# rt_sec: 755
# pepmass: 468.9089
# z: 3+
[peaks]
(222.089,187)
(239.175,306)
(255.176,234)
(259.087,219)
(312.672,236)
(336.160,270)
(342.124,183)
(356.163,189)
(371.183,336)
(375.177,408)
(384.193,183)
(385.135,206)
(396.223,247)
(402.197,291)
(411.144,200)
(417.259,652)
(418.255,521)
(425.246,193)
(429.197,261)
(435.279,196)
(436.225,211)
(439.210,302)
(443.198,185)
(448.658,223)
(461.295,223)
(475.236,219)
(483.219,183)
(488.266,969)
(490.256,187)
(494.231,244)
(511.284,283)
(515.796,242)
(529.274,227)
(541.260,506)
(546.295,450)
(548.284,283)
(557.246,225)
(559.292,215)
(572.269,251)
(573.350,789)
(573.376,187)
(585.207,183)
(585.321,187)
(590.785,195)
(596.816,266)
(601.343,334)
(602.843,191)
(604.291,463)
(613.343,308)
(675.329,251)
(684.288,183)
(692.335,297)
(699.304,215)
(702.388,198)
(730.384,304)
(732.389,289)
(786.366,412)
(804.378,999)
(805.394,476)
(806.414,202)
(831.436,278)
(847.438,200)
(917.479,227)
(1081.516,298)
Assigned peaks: 417.259 -> y4 | 546.295 -> y5 +E | 675.329 -> y6 +E | 804.378 -> y7 +E | 559.292 -> y10++ +SLI | 375.177 -> b3 +RMS | 488.266 -> b4 +L | 601.343 -> b5 +I | 730.384 -> b6 +E | 529.274 -> y5-NH3 | 786.366 -> y7-H2O | 573.350 -> a5 | 702.388 -> a6
Match: RMSLIEEEGGKR (confidence 0.99)
Modifications: none | Precursor error: -10.1 ppm | Cleavages seen: 7 of 11 | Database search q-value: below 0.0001 | Protein: Glycogen phosphorylase, liver form (Pygl, Q9ET01) | Protein positions: 428-439

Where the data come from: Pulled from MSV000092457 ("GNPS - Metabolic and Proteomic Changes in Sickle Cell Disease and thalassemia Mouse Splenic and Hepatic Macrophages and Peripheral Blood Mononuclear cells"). Sample: Mus musculus. Sample conditions: material: spleen macrophages; health: beta-thalassemia; genotype: Hbbth3/+ (heterozygous beta1/beta2 globin deletion). For digestion, trypsin was used. MS/MS acquired on timsTOF Pro 2.